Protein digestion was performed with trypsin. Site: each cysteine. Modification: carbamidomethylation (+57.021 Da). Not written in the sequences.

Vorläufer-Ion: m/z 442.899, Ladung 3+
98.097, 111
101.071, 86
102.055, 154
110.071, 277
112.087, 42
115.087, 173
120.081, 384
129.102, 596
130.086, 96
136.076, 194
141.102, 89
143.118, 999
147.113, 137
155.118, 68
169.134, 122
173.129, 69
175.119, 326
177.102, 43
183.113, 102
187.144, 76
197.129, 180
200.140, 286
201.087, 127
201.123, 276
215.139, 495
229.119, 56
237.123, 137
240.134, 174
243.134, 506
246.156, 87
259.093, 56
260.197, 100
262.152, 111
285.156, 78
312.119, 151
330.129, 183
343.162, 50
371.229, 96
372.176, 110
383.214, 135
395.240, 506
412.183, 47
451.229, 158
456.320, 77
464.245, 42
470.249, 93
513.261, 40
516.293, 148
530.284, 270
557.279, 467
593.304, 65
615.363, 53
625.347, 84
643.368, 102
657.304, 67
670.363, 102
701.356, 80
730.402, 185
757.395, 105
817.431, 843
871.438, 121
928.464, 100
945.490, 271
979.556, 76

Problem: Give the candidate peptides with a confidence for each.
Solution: {"NIDINSLSASHR": "99%"}

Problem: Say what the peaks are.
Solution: 110.07 [H immonium] | 112.09 [R-NH3 immonium] | 175.12 [y1] | 200.14 [a2] | 343.16 [b3] | 470.25 [y4] | 557.28 [y5] | 670.36 [y6] | 757.40 [y7] | 871.44 [y8] | 928.46 [b9]

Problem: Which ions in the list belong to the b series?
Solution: b3 and b9.

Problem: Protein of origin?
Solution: Proteasome-associated protein ECM29 homolog (A0A3Q0KBX2), residues 2049 to 2060.

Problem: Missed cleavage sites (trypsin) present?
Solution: Zero.